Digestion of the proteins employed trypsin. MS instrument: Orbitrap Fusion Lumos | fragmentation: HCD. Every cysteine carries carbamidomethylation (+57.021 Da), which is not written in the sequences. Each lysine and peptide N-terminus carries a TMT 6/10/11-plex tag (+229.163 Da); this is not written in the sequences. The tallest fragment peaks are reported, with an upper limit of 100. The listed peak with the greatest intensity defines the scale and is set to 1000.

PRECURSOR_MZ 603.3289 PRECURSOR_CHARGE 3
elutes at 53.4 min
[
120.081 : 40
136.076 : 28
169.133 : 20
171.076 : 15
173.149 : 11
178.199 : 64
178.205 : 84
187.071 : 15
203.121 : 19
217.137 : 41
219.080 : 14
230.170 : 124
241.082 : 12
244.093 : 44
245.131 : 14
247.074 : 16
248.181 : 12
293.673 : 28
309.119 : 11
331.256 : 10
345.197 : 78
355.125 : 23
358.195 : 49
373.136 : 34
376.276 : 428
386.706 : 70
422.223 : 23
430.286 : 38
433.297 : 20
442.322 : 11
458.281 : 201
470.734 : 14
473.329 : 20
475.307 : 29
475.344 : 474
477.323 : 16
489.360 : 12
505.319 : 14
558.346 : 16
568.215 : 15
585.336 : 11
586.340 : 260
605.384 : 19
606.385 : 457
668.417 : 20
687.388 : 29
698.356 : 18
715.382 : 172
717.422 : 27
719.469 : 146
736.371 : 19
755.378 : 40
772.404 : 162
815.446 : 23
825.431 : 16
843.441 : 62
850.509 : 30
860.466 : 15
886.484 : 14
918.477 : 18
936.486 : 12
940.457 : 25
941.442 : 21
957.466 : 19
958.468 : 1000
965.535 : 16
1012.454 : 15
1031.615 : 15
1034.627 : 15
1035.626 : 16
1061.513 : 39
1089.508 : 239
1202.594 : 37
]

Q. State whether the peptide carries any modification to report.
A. None to report.

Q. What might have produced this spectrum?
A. DIQEGADMLMVK
Conf.: 0.99

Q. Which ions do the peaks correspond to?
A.
| m/z | ion |
|---|---|
| 958.468 | b7 |
| 475.344 | y2 |
| 606.385 | y3 |
| 376.276 | y1 |
| 586.340 | b3 |
| 1089.508 | b8 |
| 458.281 | b2 |
| 715.382 | b4 |
| 772.404 | b5 |
| 719.469 | y4 |
| 230.170 | whole tag |
| 345.197 | b1 |
| 843.441 | b6 |
| 244.093 | int GAD |
| 217.137 | int ML-CO |
| 755.378 | b5-NH3 |
| 1061.513 | a8 |
| 430.286 | a2 |
| 1202.594 | b9 |
| 373.136 | int EGAD |
| 850.509 | y5 |
| 687.388 | a4 |
| 940.457 | b7-H2O |
| 815.446 | a6 |
| 941.442 | b7-NH3 |
| 698.356 | b4-NH3 |
| 558.346 | a3 |
| 965.535 | y6 |
| 247.074 | int DM |
| 825.431 | b6-H2O |
| 187.071 | int EG |
| 245.131 | int ML |
| 219.080 | int DM-CO |

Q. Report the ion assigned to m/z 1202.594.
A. m/z 1202.594 represents b9, namely the first 9 residues (DIQEGADML), charge 1+.

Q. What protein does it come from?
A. Delta-aminolevulinic acid dehydratase (Alad, P10518), residues 241 to 252.

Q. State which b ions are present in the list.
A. b1, b2, b3, b4, b5, b6, b7, b8 and b9.

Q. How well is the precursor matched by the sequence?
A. By calculation the m/z is 603.3281, which means an error of +1.3 ppm.